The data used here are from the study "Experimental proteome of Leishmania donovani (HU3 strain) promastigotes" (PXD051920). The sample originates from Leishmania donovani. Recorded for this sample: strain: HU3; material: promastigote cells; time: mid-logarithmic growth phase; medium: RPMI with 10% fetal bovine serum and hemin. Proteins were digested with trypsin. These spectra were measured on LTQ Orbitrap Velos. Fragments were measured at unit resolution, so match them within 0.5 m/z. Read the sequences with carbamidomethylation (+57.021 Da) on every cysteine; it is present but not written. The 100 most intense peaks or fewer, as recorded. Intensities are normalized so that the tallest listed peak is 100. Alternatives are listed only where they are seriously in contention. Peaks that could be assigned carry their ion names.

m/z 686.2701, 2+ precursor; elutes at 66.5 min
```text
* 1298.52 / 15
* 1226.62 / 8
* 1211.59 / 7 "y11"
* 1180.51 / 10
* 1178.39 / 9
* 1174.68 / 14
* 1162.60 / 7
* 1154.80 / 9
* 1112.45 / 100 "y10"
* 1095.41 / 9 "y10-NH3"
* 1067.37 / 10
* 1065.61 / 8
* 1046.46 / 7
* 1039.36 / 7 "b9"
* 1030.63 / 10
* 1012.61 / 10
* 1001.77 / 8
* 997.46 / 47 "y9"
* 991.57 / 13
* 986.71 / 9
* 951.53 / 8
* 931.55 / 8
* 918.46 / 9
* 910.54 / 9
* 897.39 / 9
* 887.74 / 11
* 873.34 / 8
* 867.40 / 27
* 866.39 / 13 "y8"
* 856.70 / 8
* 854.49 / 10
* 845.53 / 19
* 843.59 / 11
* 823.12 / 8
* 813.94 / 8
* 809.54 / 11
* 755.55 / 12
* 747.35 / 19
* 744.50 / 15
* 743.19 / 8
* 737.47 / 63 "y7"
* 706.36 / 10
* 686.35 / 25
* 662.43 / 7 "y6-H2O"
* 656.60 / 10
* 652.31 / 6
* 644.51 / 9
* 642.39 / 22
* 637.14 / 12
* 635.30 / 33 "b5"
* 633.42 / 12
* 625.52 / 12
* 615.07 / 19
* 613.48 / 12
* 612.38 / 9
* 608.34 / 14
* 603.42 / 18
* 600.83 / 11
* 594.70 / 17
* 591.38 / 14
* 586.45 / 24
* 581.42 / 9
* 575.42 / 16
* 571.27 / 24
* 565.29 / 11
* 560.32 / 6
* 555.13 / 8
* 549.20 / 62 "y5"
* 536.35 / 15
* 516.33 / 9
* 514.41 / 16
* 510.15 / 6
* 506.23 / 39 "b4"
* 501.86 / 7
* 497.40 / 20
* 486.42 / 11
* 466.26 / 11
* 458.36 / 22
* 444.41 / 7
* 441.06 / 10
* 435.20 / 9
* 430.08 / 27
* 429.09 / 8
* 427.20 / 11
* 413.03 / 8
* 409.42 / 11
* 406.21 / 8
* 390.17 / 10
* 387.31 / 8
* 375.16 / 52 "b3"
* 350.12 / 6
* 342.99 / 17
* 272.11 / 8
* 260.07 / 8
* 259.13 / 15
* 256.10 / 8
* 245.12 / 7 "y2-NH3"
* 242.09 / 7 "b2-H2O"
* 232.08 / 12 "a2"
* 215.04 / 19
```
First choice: CVDMEGMSEADK (99%)
Mods: only the fixed ones
Calculated monoisotopic mass: 1370.5152 Da
Precursor mass error: +7.6 ppm
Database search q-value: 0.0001